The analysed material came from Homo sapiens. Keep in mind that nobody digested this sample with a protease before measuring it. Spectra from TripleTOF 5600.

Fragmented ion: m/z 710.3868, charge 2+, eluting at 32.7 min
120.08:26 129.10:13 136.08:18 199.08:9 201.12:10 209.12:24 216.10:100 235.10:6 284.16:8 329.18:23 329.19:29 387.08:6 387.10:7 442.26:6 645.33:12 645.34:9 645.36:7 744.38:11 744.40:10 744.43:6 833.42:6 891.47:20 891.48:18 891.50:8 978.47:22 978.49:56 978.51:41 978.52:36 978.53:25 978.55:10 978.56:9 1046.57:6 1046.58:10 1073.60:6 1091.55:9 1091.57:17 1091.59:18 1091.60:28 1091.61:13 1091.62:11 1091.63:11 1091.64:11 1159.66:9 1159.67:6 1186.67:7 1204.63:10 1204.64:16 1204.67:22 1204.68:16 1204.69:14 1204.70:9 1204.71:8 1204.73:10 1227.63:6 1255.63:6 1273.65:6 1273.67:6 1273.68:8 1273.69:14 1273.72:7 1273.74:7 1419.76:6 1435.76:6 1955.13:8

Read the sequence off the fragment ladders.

Precursor m/z = 710.3868, charge = 2+, neutral mass = 1418.759 Da.

The y series goes from the C-terminus, and its starting value is water plus a proton (19.018):
y 645.33: +626.31 = an unassigned stretch
y 744.40: +99.07 = V
y 891.47: +147.07 = F
y 978.49: +87.02 = S
y 1091.59: +113.10 = L/I
y 1204.67: +113.08 = L/I
How far from the last y ion to MH+? 215.10 = tentatively N + T, or Q + S, order unknown

b series, read from the N-terminus, beginning at a proton (1.007):
b2 216.10: +215.09 = tentatively N + T, or Q + S, order unknown
b3 329.18: +113.08 = L/I
b4 442.26: +113.08 = L/I
b 1046.57: +604.31 = an unassigned stretch
b 1159.66: +113.09 = L/I
b 1273.69: +114.03 = N
Whole peptide (MH+, less water) minus the last b ion: 128.07 = Q

Given the precursor mass, the b ion at 1046.57 and the y ion at 645.33 break bonds that are 271.13 apart: tentatively D + R, order unknown

Result: <215.09>LLSFV<271.13>LNQ, incomplete where a mass is shown. Any L could be I.

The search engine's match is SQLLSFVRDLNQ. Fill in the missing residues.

SQ weighs 215.091, for the gap of 215.09.
RD weighs 271.128, for the gap of 271.13.
Whole peptide: calculated 1418.752 Da, measured 1418.759.

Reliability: 0.99
Annotated peaks: 120.08 imm(F) | 199.08 b2-NH3 | 216.10 b2 | 329.18 b3 | 442.26 b4 | 645.33 y5 | 744.40 y6 | 891.47 y7 | 978.49 y8 | 1046.57 b9 | 1073.60 y9-H2O | 1091.59 y9 | 1159.66 b10 | 1186.67 y10-H2O | 1204.67 y10 | 1255.63 b11-H2O | 1273.69 b11 | 1419.76 precursor